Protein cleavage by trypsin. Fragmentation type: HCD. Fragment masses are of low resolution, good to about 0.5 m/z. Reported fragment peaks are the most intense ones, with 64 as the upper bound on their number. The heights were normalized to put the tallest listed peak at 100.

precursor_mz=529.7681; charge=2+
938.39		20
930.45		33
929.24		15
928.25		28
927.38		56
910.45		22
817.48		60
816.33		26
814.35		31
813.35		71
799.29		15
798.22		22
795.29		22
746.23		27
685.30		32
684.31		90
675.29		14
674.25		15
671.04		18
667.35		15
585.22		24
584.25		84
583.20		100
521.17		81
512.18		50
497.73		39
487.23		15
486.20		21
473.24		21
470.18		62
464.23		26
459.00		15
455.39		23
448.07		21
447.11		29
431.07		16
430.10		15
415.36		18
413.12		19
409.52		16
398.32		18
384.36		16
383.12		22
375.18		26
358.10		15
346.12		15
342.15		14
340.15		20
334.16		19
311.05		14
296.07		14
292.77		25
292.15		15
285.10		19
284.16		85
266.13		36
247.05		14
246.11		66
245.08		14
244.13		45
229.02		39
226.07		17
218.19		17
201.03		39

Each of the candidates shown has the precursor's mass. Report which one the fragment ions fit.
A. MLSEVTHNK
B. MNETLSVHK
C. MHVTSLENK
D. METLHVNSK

Candidate B. Matched ions (b and y): 6 for A, 11 for B, 5 for C and 7 for D.

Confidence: 0.99
Annotation:
mz,ion
583.20,y5
684.31,y6
284.16,y2
813.35,y7
246.11,b2
470.18,y4
927.38,y8
229.02,b2-NH3
266.13,y2-H2O
685.30,y6 isotope
814.35,y7 isotope
928.25,y8 isotope
375.18,b3
464.23,y8++
383.12,y3
358.10,b3-NH3
292.15,y5++